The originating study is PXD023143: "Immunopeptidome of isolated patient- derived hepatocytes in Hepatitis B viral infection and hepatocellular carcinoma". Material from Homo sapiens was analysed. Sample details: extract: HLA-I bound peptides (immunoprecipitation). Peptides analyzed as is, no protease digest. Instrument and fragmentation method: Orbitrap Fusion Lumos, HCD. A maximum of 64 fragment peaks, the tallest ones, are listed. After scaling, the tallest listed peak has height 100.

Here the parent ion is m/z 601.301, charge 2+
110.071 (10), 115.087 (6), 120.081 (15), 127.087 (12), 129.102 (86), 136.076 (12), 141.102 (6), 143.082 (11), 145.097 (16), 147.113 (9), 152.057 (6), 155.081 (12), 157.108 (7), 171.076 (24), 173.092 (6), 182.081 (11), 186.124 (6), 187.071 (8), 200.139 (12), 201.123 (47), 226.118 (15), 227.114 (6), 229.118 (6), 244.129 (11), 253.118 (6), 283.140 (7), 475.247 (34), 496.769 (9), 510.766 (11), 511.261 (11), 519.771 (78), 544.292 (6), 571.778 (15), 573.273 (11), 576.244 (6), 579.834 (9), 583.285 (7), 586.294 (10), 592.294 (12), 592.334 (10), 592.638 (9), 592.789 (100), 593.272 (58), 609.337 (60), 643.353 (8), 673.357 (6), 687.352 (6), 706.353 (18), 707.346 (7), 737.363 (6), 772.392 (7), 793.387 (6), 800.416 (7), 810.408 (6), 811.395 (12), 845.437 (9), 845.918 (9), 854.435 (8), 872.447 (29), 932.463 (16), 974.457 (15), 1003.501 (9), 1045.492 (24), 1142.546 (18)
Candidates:
1. RAYSDLSRAY - very high, 99%
PTMs: none
Calculated monoisotopic mass: 1200.5887 Da
Matched intensity: 39%
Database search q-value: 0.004
Protein: Serum amyloid P-component (APCS, P02743)
Protein positions: 57-66
Organism: Homo sapiens
Stretches of unproven order: S4-D5
Annotation: 182.081 -> y_1 | 253.118 -> y_2 | 609.337 -> y_5 | 811.395 -> y_7 | 974.457 -> y_8 | 1045.492 -> y_9 | 593.272 -> b_5 | 706.353 -> b_6 | 793.387 -> b_7 | 475.247 -> b_8^2 | 510.766 -> b_9^2 | 576.244 -> b_5-NH3 | 932.463 -> b_8-NH3 | 1003.501 -> b_9-NH3 | 592.294 -> precursor-H2O^2 | 592.789 -> precursor-NH3^2 | 136.076 -> immonium Y